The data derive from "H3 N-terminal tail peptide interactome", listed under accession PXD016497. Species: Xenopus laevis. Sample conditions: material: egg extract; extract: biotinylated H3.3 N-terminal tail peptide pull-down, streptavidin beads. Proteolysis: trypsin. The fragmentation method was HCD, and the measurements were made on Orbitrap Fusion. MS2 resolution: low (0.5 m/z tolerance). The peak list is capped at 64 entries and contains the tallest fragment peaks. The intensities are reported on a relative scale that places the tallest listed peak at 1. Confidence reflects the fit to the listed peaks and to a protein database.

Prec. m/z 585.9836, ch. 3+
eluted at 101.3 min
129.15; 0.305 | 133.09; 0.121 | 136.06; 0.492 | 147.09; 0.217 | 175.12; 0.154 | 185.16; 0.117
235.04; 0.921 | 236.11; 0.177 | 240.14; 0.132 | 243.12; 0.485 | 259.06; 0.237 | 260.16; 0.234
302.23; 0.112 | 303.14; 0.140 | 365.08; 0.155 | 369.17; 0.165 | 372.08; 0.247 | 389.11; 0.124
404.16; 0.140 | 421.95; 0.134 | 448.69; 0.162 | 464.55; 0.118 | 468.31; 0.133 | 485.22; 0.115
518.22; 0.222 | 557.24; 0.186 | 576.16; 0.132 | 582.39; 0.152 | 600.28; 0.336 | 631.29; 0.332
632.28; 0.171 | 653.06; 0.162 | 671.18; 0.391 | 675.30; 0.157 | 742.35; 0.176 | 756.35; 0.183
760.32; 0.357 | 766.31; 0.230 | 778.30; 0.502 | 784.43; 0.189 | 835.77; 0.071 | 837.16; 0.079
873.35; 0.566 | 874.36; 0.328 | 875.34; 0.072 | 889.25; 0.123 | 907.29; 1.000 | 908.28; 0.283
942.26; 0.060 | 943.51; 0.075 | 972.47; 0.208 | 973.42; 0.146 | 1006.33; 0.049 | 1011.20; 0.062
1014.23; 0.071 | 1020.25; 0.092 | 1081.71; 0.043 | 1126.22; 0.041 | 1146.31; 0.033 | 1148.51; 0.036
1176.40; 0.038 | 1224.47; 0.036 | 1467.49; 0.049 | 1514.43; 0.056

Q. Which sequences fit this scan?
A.
1. QQEVDALVLELEELK (99%)

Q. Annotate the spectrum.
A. 873.35 -> y7+, 243.12 -> y2-NH3+ or b4++, 671.18 -> b6+, 760.32 -> y6+, 600.28 -> b5+, 631.29 -> y5+, 874.36 -> y7+ isotope, 129.15 -> b2++ or y1-H2O+, 260.16 -> y2+, 766.31 -> b7-H2O+, 518.22 -> y4+, 147.09 -> y1+, 972.47 -> y8+, 784.43 -> b7+, 742.35 -> y6-H2O+, 632.28 -> y5+ isotope, 369.17 -> b3-NH3+, 675.30 -> b12-H2O++, 973.42 -> y8+ isotope, 389.11 -> y3+, 485.22 -> b4+

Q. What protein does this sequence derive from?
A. Structural maintenance of chromosomes protein 2 (smc2, P50533), residues 817 to 831 (shared; other genes: 1).

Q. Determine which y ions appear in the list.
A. y1, y2, y3, y4, y5, y6, y7 and y8.

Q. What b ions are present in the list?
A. b4, b5, b6 and b7.